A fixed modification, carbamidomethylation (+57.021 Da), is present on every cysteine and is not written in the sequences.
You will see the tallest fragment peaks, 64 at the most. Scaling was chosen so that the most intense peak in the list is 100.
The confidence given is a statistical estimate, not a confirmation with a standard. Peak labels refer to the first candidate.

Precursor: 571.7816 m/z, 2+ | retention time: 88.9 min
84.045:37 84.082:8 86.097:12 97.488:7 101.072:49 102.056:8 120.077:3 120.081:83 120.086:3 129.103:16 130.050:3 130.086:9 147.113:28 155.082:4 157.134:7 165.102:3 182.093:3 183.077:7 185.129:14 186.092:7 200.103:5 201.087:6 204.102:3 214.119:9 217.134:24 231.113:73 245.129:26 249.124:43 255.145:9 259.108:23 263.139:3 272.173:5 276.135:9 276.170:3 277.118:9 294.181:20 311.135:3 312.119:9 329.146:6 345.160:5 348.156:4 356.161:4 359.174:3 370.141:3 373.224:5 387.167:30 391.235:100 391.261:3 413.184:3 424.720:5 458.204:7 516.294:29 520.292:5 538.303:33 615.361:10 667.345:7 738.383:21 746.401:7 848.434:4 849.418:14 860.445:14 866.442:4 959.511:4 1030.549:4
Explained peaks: 84.045 -> Imm-E-H2O; 84.082 -> Imm-K-NH3; 101.072 -> Imm-Q; 102.056 -> a1; 120.081 -> Imm-F; 129.103 -> y1-H2O; 130.086 -> y1-NH3; 147.113 -> y1; 183.077 -> internal AE-H2O; 200.103 -> internal QA; 201.087 -> internal AE; 217.134 -> internal FP-CO; 245.129 -> internal FP; 249.124 -> a2; 259.108 -> b2-H2O; 276.135 -> internal FQ; 276.170 -> y2-H2O; 277.118 -> b2; 294.181 -> y2; 311.135 -> internal QAE-H2O; 329.146 -> internal QAE; 348.156 -> internal AEF; 373.224 -> y3-H2O; 387.167 -> b3-H2O; 391.235 -> y3; 424.720 -> y7-H2O²⁺; 458.204 -> b4-H2O; 520.292 -> y4-H2O; 538.303 -> y4; 667.345 -> y5; 738.383 -> y6; 848.434 -> y7-H2O; 849.418 -> y7-NH3; 866.442 -> y7
Match: EFQAEFPFK
Conf.: 99%
Alternative assignments: none close
Mods: none
Molecular formula: C56H75N11O15
Mass error: +3.7 ppm
Share of listed intensity explained: 71%
Order not fixed by the main ion series: E1-F2

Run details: Protein cleavage by trypsin. Note that the data were acquired on Q Exactive with HCD fragmentation.